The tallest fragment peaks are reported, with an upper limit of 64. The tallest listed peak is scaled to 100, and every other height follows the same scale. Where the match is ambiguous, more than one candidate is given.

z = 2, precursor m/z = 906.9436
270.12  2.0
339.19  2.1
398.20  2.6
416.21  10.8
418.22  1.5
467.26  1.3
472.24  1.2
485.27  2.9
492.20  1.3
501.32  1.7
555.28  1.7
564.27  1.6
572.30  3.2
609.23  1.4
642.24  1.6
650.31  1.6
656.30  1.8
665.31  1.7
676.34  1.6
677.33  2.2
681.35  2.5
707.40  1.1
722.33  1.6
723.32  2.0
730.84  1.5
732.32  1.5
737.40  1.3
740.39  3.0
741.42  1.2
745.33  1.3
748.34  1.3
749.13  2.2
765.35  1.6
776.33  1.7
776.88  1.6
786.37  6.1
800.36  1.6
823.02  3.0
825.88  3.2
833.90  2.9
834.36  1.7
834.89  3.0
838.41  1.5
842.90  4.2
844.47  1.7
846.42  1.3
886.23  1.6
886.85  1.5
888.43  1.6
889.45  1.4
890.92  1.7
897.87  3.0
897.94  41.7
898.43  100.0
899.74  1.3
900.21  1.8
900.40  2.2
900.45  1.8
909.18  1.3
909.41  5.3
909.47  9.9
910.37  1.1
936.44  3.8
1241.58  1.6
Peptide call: QLKDSPAHATNSFPGDK
Assignment confidence: high, 99%
Alternatives: nothing close
Molecular formula: C78H121N23O27
Calculated mass: 1811.8802 Da
Matched intensity: 66%
Cleavages seen: 9 of 16
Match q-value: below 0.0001
Observed mass: 1811.873 Da
Identified fragments:
270.12  2.0 ?
339.19  2.1 ?
398.20  2.6 y4-H2O
416.21  10.8 y4
418.22  1.5 ?
467.26  1.3 b4-H2O
472.24  1.2 ?
485.27  2.9 b4
492.20  1.3 ?
501.32  1.7 ?
555.28  1.7 b5-NH3
564.27  1.6 ?
572.30  3.2 b5
609.23  1.4 ?
642.24  1.6 ?
650.31  1.6 y6
656.30  1.8 y13-NH3++
665.31  1.7 ?
676.34  1.6 ?
677.33  2.2 ?
681.35  2.5 ?
707.40  1.1 ?
722.33  1.6 y14++
723.32  2.0 ?
730.84  1.5 ?
732.32  1.5 ?
737.40  1.3 ?
740.39  3.0 b7
741.42  1.2 ?
745.33  1.3 ?
748.34  1.3 ?
749.13  2.2 ?
765.35  1.6 ?
776.33  1.7 ?
776.88  1.6 ?
786.37  6.1 y15++
800.36  1.6 ?
823.02  3.0 ?
825.88  3.2 ?
833.90  2.9 b16++
834.36  1.7 ?
834.89  3.0 ?
838.41  1.5 ?
842.90  4.2 ?
844.47  1.7 ?
846.42  1.3 ?
886.23  1.6 ?
886.85  1.5 ?
888.43  1.6 ?
889.45  1.4 ?
890.92  1.7 ?
897.87  3.0 ?
897.94  41.7 parent-H2O++
898.43  100.0 parent-NH3++
899.74  1.3 ?
900.21  1.8 ?
900.40  2.2 ?
900.45  1.8 ?
909.18  1.3 ?
909.41  5.3 ?
909.47  9.9 ?
910.37  1.1 ?
936.44  3.8 y9
1241.58  1.6 y12

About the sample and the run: The biological source of the sample is Flavobacterium sp. F52. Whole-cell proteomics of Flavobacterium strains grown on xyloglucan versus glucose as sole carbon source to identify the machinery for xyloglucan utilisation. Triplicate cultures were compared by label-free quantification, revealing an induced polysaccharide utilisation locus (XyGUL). Experimental condition: strain: DSM2064 (UW101); material: whole cells; medium: minimal A medium with xyloglucan. Protein digestion was performed with trypsin. Analysis was carried out on Orbitrap Fusion.